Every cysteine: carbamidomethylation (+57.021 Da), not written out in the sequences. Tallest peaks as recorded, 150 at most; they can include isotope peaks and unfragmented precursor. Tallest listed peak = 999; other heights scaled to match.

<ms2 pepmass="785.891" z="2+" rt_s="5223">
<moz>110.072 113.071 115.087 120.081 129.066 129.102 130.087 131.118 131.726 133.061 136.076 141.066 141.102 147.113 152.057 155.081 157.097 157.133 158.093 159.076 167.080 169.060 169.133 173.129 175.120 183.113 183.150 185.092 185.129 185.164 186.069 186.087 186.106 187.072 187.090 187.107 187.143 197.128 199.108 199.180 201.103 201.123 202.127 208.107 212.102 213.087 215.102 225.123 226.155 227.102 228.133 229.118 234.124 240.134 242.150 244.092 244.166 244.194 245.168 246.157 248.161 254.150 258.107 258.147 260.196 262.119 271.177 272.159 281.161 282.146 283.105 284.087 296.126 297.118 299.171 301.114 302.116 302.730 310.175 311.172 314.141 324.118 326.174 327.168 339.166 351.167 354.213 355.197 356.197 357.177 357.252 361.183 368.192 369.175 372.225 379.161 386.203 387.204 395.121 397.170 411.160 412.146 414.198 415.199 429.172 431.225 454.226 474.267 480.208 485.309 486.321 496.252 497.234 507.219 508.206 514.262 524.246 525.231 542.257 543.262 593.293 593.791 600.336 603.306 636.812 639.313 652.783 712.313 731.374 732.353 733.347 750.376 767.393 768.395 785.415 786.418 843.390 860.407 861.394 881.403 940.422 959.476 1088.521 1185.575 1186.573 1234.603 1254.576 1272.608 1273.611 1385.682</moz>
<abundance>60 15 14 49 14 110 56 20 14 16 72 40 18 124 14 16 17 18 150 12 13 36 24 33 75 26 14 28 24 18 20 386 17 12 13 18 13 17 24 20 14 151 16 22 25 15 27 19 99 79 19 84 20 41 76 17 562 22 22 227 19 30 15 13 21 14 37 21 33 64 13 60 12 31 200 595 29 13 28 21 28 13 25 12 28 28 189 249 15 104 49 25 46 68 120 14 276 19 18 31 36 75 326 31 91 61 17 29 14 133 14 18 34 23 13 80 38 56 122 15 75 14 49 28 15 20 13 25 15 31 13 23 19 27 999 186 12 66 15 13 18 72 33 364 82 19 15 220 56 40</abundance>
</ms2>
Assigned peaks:
  175.120 y1
  246.157 y2
  361.183 y3
  474.267 y4
  603.306 y5
  732.353 y6
  860.407 y7
  959.476 y8
  1088.521 y9
  1185.575 y10
  593.293 y10(2+)
  1272.608 y11
  636.812 y11(2+)
  1385.682 y12
  186.087 b2
  299.171 b3
  386.203 b4
  843.390 y7-NH3
  169.060 b2-NH3
  281.161 b3-H2O
  282.146 b3-NH3
  368.192 b4-H2O
  369.175 b4-NH3
  158.093 a2
  271.177 a3
  254.150 internal ALS-H2O
  272.159 internal ALS
  326.174 internal PEV
  339.166 internal EVQ-H2O
  357.177 internal EVQ
  712.313 internal PEVQEE
  187.090 b2 13C
  387.204 b4 13C
  593.791 y10(2+) 13C
  1186.573 y10 13C
  1273.611 y11 13C
Peptide candidates:
  NALSPEVQEEIDAR (very strong, 99%)
Monoisotopic mass: 1569.7635 Da | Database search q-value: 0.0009 | Taxon: Caenorhabditis elegans | Measured neutral mass: 1569.767 Da | Peptide ends: one end was not made by the enzyme

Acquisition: The study covers Caenorhabditis elegans and Homo sapiens. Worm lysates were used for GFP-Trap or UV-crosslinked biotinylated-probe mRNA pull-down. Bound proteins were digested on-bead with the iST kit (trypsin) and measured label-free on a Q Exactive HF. Digestion protease: trypsin. Fragmentation: HCD; instrument: Q Exactive HF.